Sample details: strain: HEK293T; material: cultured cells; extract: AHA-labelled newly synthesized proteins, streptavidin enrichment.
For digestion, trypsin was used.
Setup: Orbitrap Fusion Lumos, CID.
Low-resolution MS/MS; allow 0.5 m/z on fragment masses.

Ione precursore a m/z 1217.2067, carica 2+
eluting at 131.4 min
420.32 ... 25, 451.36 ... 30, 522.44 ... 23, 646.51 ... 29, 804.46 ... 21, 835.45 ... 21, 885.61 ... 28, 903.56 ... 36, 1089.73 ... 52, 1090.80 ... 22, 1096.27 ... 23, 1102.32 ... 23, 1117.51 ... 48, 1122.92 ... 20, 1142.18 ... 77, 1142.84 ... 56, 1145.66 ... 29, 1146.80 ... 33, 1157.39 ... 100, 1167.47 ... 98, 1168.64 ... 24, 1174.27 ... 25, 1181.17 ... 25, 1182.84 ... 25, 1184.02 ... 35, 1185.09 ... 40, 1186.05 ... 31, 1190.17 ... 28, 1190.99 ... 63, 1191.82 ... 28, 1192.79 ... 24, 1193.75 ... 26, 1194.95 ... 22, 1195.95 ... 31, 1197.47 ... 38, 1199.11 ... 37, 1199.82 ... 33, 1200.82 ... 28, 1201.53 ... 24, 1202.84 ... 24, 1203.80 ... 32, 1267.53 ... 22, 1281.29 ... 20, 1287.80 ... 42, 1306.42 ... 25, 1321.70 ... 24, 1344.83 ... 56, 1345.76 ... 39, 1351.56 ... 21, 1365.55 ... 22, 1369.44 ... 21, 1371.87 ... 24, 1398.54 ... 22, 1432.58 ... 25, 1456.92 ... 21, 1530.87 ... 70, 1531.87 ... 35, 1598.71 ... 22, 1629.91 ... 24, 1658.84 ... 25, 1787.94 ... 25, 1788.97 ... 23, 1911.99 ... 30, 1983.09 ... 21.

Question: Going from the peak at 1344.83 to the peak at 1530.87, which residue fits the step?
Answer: Taking the difference yields 186.04, in agreement with tryptophan (W), residue mass 186.08.

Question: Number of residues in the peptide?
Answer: The peptide is 18 residues long.

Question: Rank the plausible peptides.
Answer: [TMTpro]-DLLGTVWGGPANLEAIAK[TMTpro], high

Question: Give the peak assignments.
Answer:
420.32: b1
451.36: y1
522.44: y2
646.51: b3
804.46: b5
835.45: y5
885.61: b6-H2O
903.56: b6
1089.73: b7
1090.80: b7 iso1
1146.80: b8
1203.80: b9
1287.80: y10
1344.83: y11
1345.76: y11 iso1
1371.87: b11
1530.87: y12
1531.87: y12 iso1
1629.91: y13
1787.94: y15
1788.97: y15 iso1
1911.99: b16
1983.09: b17

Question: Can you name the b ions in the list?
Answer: b1, b3, b5, b6, b7, b8, b9, b11, b16 and b17.

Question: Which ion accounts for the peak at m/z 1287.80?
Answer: m/z 1287.80 = y10; the last 10 residues (GPANLEAIAK), charge 1+.

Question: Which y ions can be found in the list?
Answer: y1, y2, y5, y10, y11, y12, y13 and y15.

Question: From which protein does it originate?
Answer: Ethylmalonyl-CoA decarboxylase (ECHDC1, Q9NTX5), residues 284 to 301.